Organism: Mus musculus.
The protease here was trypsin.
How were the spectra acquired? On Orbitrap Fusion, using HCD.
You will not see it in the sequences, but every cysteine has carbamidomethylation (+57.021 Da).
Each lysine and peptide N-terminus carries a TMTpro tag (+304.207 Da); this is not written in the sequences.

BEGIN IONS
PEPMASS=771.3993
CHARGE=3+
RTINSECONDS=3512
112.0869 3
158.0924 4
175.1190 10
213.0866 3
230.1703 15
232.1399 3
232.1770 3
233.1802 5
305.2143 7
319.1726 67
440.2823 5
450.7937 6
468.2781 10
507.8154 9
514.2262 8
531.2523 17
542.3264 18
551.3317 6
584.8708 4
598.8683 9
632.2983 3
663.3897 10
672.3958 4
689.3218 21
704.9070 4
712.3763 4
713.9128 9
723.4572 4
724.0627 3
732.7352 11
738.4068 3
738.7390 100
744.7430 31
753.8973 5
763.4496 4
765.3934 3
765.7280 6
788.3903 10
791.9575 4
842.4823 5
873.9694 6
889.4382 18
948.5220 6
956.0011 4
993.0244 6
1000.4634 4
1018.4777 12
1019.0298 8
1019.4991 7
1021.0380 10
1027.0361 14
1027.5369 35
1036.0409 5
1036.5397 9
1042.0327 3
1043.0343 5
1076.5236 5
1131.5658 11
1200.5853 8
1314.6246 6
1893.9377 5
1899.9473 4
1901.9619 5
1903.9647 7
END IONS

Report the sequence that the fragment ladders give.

Precursor: m/z 771.3993; charge: 3+; neutral mass: 2311.176 Da.

From the C-terminus, the y series, with water plus one proton (19.018) as its origin:
y1 175.1190: +156.1012 = R
y2 232.1399: +57.0209 = G
y3 319.1726: +87.0327 = S
y5 531.2523: +212.0797 = maybe D + P; order not shown
y6 632.2983: +101.0460 = T
y7 689.3218: +57.0235 = G
y8 788.3903: +99.0685 = V
y9 889.4382: +101.0479 = T
y10 1018.4777: +129.0395 = E
y11 1131.5658: +113.0881 = L/I
End of the y ladder to MH+: 1180.62 = unidentified residues

Reading, N- to C-terminus: [1180.62 Da]LETVGT[212.0797 Da]SGR (unresolved stretches are given as masses). Leu and Ile weigh the same, so both are written L.

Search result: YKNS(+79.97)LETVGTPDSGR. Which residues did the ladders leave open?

1180.62 = (+304.21)-YK(+304.21)NS(+79.97) (calculated 1180.614)
212.0797 = PD (calculated 212.080)
Total: 2311.171 Da calculated, 2311.176 Da from the precursor.

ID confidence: 99%
Peak identities: {"y1": 175.1190, "y2": 232.1399, "y3": 319.1726, "y5": 531.2523, "y6": 632.2983, "y7": 689.3218, "y8": 788.3903, "y9": 889.4382, "y10": 1018.4777, "y11": 1131.5658, "b1": 468.2781, "b2(2+)": 450.7937, "b3(2+)": 507.8154, "b6(2+)": 712.3763, "y1-NH3": 158.0924, "y5-NH3": 514.2262, "y10-H2O": 1000.4634, "y12-H3PO4": 1200.5853, "y13-H3PO4": 1314.6246, "y14-H3PO4(2+)": 873.9694, "b4-H3PO4(2+)": 542.3264, "b5-H3PO4(2+)": 598.8683, "b6-H3PO4(2+)": 663.3897, "b7-H3PO4(2+)": 713.9128, "b7-H2O(2+)": 753.8973, "b8-H3PO4(2+)": 763.4496, "b9-H3PO4(2+)": 791.9575, "b10-H3PO4(2+)": 842.4823, "b12-H3PO4(2+)": 948.5220, "a1": 440.2823, "p-H3PO4(3+)": 738.7390, "p-H2O(3+)": 765.3934, "p-NH3(3+)": 765.7280, "internal-PD": 213.0866, "immonium R-NH3": 112.0869, "whole tag": 305.2143}